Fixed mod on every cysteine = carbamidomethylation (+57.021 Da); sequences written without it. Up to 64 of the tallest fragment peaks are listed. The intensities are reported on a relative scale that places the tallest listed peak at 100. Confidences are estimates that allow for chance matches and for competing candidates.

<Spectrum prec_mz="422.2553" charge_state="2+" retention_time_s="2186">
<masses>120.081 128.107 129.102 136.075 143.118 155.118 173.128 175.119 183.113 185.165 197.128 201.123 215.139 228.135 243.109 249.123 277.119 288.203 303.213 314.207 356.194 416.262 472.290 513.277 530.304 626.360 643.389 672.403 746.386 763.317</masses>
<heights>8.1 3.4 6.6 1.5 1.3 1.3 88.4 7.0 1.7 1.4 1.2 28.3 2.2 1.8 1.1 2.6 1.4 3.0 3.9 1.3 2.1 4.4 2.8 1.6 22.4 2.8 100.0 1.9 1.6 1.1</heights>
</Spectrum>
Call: TVLNQLR
Match confidence: 99%
Mods: none; Elemental formula: C36H66N12O11; Theoretical neutral mass: 842.4974 Da; From protein: Epidermal growth factor receptor kinase substrate 8-like protein 2 (EPS8L2, Q9H6S3); Observed mass: 842.496 Da; Order not shown by the fragments: T1-V2
Fragment ions: 175.119 y(1)+ | 288.203 y(2)+ | 416.262 y(3)+ | 530.304 y(4)+ | 643.389 y(5)+ | 201.123 b(2)+ | 314.207 b(3)+ | 513.277 y(4)-NH3+ | 626.360 y(5)-NH3+ | 183.113 b(2)-H2O+ | 173.128 a(2)+ | 228.135 int. LN | 243.109 int. NQ | 356.194 int. LNQ

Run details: The biological material was derived from Homo sapiens. Precursor fragmentation: HCD.